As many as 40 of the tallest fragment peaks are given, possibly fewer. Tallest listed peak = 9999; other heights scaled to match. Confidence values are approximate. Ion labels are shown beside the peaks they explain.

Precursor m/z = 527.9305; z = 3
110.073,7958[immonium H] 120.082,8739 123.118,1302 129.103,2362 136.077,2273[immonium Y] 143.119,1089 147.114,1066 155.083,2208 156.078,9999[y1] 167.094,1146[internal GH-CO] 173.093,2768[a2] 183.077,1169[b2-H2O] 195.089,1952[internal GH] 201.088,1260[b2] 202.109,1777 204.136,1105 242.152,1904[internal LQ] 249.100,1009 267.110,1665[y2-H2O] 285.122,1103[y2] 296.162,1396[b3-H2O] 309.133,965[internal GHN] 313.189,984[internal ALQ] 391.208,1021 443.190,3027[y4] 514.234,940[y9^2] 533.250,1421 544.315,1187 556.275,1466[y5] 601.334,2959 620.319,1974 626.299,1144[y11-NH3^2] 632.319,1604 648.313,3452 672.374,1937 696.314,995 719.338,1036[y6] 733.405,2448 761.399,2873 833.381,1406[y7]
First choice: EALQLGHNYIGTEH (prob. 99%)
PTMs: none | Molecular formula: C69H104N20O23 | Calculated mass: 1580.7583 Da | Explained intensity: 52% | Backbone bonds with an ion: 8 of 13 | Protein match: ATP-dependent Clp protease ATP-binding subunit ClpC1 (clpC1, A0R574) | Observed mass: 1580.770 Da

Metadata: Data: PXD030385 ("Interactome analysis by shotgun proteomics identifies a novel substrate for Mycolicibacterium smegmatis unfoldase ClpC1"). The sample was prepared from Mycolicibacterium smegmatis MC2 155. Recorded for this sample: strain: MC2155; treatment: anti-FLAG co-immunoprecipitation. The digesting enzyme was trypsin. Data were collected on Q Exactive.